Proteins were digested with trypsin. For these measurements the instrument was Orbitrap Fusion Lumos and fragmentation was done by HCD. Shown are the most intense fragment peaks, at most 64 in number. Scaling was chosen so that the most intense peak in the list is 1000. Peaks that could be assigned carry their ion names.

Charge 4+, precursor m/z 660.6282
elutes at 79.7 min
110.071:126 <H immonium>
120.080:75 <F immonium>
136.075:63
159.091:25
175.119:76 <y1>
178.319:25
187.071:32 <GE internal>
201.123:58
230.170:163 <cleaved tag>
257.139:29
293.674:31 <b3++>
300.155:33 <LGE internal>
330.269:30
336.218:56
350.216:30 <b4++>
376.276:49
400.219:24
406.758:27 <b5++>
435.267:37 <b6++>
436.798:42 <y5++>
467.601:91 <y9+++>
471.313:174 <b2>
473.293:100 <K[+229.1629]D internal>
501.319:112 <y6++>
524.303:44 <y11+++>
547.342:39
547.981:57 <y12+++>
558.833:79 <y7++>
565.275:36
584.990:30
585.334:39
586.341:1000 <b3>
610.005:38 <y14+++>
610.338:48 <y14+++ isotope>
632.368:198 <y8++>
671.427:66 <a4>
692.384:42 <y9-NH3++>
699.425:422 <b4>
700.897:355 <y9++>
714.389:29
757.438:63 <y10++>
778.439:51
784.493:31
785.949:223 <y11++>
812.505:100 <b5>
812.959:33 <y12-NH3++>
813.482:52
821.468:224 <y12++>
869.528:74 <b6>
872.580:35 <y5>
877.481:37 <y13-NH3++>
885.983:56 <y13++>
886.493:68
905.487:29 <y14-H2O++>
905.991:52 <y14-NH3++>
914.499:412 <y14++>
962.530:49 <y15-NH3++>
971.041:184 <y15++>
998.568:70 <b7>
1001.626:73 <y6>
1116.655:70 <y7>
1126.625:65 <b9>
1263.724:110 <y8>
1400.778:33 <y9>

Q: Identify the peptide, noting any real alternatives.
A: [+42.0106]-AK[+229.1629]DILGEAGLHFDELNK[+229.1629]LR (firm)

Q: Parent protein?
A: Intraflagellar transport protein 20 homolog (IFT20, Q8IY31), residues 2 to 20.

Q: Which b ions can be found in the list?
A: b2, b3, b4, b5, b6, b7 and b9.